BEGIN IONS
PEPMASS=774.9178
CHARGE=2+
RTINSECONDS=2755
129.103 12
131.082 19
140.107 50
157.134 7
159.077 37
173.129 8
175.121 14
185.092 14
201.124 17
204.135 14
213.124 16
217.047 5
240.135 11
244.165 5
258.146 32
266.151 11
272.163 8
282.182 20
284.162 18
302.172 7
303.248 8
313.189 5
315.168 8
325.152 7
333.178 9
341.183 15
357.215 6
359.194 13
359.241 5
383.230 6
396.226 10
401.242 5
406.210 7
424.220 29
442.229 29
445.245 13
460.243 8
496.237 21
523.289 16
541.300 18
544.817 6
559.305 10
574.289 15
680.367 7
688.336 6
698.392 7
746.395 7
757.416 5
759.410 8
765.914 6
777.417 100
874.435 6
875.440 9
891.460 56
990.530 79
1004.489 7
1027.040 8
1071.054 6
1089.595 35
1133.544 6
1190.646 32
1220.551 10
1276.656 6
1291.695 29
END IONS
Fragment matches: 129.103 (y1-H2O) | 131.082 (a2) | 159.077 (b2) | 173.129 (internal VT-CO) | 201.124 (internal VT) | 204.135 (y2) | 240.135 (b3-H2O) | 258.146 (b3) | 272.163 (internal AVT) | 282.182 (internal PK(prop)) | 284.162 (internal VTT-H2O) | 302.172 (internal VTT) | 313.189 (internal VVN) | 315.168 (y3-H2O) | 333.178 (y3) | 341.183 (b4-H2O) | 359.194 (b4) | 396.226 (internal NPK(prop)) | 401.242 (internal VTTV) | 442.229 (b5-H2O) | 445.245 (internal PK(prop)Y) | 460.243 (b5) | 496.237 (y4) | 541.300 (b6-H2O) | 574.289 (internal PK(prop)YE) | 680.367 (y5) | 759.410 (y6-H2O) | 765.914 (precursor-H2O 2+) | 777.417 (y6) | 874.435 (y7-NH3) | 891.460 (y7) | 990.530 (y8) | 1089.595 (y9) | 1190.646 (y10) | 1291.695 (y11)
Top candidate: SAVTTVVNPK(prop)YEGK
Probability: 0.90
PTMs: propionylation on K10
Elemental formula: C69H113N17O23
Error: +1.0 ppm
Matched intensity: 71%
Protein match: Integrin beta-1 (ITGB1, P05556)
Protein positions: 785-798
Neutral mass: 1547.821 Da

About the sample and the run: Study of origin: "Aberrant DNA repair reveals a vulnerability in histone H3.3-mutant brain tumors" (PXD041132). The sample is from Homo sapiens. Experimental condition: strain: U2OS; material: cells (histone gel bands from total extract). Protein cleavage by trypsin. Which instrument and fragmentation? Q Exactive HF and HCD.